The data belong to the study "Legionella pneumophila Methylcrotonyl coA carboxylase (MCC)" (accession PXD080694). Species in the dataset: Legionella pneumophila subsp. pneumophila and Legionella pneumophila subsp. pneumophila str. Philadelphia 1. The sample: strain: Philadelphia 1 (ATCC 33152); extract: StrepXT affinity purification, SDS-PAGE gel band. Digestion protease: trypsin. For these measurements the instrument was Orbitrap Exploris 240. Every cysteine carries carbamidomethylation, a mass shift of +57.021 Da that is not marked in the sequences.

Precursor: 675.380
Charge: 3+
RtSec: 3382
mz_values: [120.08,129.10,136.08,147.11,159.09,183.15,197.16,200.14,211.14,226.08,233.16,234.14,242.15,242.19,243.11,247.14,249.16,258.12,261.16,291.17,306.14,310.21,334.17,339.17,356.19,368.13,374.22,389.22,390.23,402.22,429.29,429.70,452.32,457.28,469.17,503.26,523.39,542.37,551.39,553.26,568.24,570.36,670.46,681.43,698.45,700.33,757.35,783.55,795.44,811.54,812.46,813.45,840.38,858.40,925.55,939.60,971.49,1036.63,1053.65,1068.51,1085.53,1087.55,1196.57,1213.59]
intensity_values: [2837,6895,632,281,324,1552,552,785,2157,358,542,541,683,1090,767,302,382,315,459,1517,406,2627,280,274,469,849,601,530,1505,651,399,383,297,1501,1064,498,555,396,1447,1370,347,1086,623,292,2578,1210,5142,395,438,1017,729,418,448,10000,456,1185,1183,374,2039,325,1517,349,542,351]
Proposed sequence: KIPLVFLQNITGFM[Dioxidation]VGSK
Chance of being right: 90%
Explained intensity: 87%
Backbone bonds with an ion: 15 of 17
Source protein: Propionyl CoA carboxylase beta subunit (lpg1827, Q5ZUH1)
Protein positions: 367-384
Taxon: Legionella pneumophila
Annotation:
| m/z | ion |
|---|---|
| 147.11 | y1 |
| 234.14 | y2 |
| 291.17 | y3 |
| 390.23 | y4 |
| 553.26 | y5 |
| 700.33 | y6 |
| 757.35 | y7 |
| 858.40 | y8 |
| 429.70 | y8^2 |
| 971.49 | y9 |
| 1085.53 | y10 |
| 1213.59 | y11 |
| 242.19 | b2 |
| 452.32 | b4 |
| 551.39 | b5 |
| 698.45 | b6 |
| 811.54 | b7 |
| 939.60 | b8 |
| 1053.65 | b9 |
| 129.10 | y1-H2O |
| 1068.51 | y10-NH3 |
| 1196.57 | y11-NH3 |
| 681.43 | b6-NH3 |
| 1036.63 | b9-NH3 |
| 523.39 | a5 |
| 670.46 | a6 |
| 783.55 | a7 |
| 183.15 | IP-CO internal |
| 211.14 | IP internal |
| 233.16 | FL-CO internal |
| 242.15 | LQ internal |
| 243.11 | QN internal |
| 247.14 | VF internal |
| 261.16 | FL internal |
| 306.14 | TGF internal |
| 310.21 | PLV internal |
| 356.19 | LQN internal |
| 368.13 | GFM[Dioxidation] internal |
| 389.22 | FLQ internal |
| 457.28 | PLVF internal |
| 469.17 | TGFM[Dioxidation] internal |
| 503.26 | FLQN internal |
| 570.36 | PLVFL internal |
| 120.08 | Imm-F |